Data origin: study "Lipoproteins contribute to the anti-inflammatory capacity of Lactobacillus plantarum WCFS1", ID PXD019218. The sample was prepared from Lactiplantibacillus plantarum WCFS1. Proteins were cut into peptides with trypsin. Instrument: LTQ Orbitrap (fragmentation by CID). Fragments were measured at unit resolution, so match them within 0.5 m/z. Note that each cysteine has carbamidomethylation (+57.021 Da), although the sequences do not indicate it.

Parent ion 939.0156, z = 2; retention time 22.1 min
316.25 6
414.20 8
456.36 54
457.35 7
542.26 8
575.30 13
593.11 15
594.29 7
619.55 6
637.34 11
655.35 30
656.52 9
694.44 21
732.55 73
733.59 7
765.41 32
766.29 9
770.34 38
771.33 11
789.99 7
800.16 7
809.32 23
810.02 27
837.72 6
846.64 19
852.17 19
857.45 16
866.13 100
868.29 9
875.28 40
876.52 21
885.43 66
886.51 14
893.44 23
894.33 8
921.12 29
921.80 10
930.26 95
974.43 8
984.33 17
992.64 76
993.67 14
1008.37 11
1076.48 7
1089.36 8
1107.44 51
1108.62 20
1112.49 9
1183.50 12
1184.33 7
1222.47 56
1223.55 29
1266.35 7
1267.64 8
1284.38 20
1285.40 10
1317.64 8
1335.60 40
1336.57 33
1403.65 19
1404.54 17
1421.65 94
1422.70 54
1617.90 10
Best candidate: ANIDKLDDVQATHPVIK, 99%
Modified residues: none | Elemental formula: C82H137N23O27 | Theoretical neutral mass: 1876.0054 Da | Mass error: +6.0 ppm | Explained intensity: 86% | Measured neutral mass: 1876.017 Da | Stretches of unproven order: A1-N2, P14-V15
What each peak is: 414.20 = b4, 456.36 = y4, 457.35 = y4 iso1, 542.26 = b5, 575.30 = y5-H2O, 593.11 = y5, 594.29 = y5 iso1, 637.34 = b6-H2O, 655.35 = b6, 656.52 = b6 iso1, 694.44 = y6, 732.55 = y13^2, 765.41 = y7, 766.29 = y7 iso1, 770.34 = b7, 771.33 = b7 iso1, 789.99 = y14^2, 809.32 = b15^2, 846.64 = y15^2, 866.13 = b16^2, 868.29 = b8-NH3, 885.43 = b8, 886.51 = b8 iso1, 893.44 = y8, 894.33 = y8 iso1, 930.26 = parent-H2O^2, 974.43 = y9-H2O, 984.33 = b9, 992.64 = y9, 993.67 = y9 iso1, 1089.36 = y10-H2O, 1107.44 = y10, 1108.62 = y10 iso1, 1112.49 = b10, 1183.50 = b11, 1184.33 = b11 iso1, 1222.47 = y11, 1223.55 = y11 iso1, 1267.64 = b12-NH3, 1284.38 = b12, 1285.40 = b12 iso1, 1317.64 = y12-H2O, 1335.60 = y12, 1336.57 = y12 iso1, 1403.65 = b13-H2O, 1404.54 = b13-H2O iso1, 1421.65 = b13, 1422.70 = b13 iso1, 1617.90 = b15